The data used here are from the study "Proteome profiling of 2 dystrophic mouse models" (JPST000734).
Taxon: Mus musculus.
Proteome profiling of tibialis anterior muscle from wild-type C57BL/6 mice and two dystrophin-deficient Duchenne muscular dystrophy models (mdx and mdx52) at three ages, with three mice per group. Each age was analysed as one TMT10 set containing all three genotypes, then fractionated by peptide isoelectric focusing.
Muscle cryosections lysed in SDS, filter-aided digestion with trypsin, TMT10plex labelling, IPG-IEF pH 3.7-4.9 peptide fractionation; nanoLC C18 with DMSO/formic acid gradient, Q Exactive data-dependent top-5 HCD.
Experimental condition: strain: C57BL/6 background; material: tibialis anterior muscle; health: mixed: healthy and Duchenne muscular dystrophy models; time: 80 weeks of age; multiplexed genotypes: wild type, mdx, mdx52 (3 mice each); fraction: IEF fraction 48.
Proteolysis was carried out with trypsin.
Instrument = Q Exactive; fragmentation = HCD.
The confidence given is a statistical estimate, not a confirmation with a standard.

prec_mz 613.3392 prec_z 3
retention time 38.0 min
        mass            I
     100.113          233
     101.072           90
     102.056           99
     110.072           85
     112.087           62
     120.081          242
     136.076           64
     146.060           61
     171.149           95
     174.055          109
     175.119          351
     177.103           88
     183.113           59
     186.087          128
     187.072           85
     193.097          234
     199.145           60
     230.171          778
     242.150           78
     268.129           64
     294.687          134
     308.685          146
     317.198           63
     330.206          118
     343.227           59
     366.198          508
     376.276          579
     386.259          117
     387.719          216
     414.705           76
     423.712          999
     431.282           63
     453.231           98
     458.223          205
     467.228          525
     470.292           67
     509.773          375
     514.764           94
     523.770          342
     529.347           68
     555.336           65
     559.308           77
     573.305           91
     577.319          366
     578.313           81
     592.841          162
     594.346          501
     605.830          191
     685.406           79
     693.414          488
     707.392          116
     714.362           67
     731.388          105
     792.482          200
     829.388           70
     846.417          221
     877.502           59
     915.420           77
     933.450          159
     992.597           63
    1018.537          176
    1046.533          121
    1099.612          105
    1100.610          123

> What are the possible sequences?
  (tmt)-RTEDDSLVVW(diox)K(tmt) - 0.90

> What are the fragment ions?
102.056 (imm E), 112.087 (imm R-NH3), 171.149 (int. VV-CO), 199.145 (int. VV), 230.171 (whole tag), 308.685 (b3++), 366.198 (b4++), 376.276 (y1), 414.705 (b5-H2O++), 423.712 (b5++), 458.223 (b6-H2O++), 467.228 (b6++), 470.292 (b2-NH3), 514.764 (b7-H2O++), 523.770 (b7++), 573.305 (b8++), 577.319 (y2-NH3), 594.346 (y2), 693.414 (y3), 714.362 (b4-NH3), 731.388 (b4), 792.482 (y4), 829.388 (b5-NH3), 846.417 (b5), 933.450 (b6), 992.597 (y6), 1018.537 (a7), 1046.533 (b7)

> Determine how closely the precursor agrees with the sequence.
m/z calculated: 613.3402. Resulting error: -1.6 ppm.

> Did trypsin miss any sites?
1, on the C-terminal side of R1.